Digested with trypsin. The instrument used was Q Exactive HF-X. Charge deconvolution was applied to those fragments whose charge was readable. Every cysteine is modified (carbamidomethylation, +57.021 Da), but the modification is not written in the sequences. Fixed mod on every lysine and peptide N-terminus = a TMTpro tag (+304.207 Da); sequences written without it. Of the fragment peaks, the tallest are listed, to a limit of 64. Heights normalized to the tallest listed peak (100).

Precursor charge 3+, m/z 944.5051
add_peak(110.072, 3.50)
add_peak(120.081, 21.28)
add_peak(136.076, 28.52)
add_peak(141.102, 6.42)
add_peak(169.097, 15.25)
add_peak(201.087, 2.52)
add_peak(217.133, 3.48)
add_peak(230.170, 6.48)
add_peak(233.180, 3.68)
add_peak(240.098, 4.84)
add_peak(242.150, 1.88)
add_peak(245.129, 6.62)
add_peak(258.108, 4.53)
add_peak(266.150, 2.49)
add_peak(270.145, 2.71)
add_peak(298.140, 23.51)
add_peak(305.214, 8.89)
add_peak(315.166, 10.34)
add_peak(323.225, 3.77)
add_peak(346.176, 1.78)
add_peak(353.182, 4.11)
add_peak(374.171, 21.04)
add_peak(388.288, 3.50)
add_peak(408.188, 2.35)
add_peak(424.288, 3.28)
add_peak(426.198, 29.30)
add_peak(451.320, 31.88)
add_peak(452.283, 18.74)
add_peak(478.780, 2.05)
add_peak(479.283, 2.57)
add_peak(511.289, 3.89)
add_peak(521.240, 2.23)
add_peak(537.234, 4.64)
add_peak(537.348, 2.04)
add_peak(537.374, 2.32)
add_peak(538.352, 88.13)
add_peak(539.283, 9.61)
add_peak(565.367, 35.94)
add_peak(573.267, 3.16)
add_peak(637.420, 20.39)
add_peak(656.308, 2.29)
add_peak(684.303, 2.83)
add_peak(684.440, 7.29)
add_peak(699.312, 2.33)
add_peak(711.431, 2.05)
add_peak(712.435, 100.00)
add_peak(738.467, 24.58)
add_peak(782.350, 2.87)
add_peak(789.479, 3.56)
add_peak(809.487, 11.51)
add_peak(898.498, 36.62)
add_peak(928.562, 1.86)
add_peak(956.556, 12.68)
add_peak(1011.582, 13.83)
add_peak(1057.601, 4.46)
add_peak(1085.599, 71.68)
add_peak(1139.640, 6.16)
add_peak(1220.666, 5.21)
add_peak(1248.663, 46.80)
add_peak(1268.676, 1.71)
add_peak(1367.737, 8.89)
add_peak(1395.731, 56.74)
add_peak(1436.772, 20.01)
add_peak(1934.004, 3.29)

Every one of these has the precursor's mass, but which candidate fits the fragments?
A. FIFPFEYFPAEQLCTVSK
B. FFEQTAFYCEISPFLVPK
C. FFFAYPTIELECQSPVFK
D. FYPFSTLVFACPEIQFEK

Result: A, FIFPFEYFPAEQLCTVSK.

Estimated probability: 99%
Identified fragments:
120.081  imm(F)
136.076  imm(Y)
141.102  int(PA-CO)
169.097  int(PA)
201.087  int(AE)
217.133  int(FP-CO)
240.098  int(EQ-H2O)
242.150  int(QL)
245.129  int(FP)
258.108  int(EQ)
298.140  int(PAE)
305.214  cleaved tag
374.171  int(PFE)
408.188  int(YFP)
424.288  a1
426.198  int(PAEQ)
451.320  y1
452.283  b1
521.240  int(FPFE)
537.234  int(PFEY)
537.374  a2
538.352  y2
539.283  int(PAEQL)
565.367  b2
637.420  y3
684.303  int(PFEYF)
684.440  a3
699.312  int(PAEQLC)
712.435  b3
738.467  y4
809.487  b4
898.498  y5
928.562  a5
956.556  b5
1011.582  y6
1057.601  a6
1085.599  b6
1139.640  y7
1220.666  a7
1248.663  b7
1268.676  y8
1367.737  a8
1395.731  b8
1436.772  y10
1934.004  b13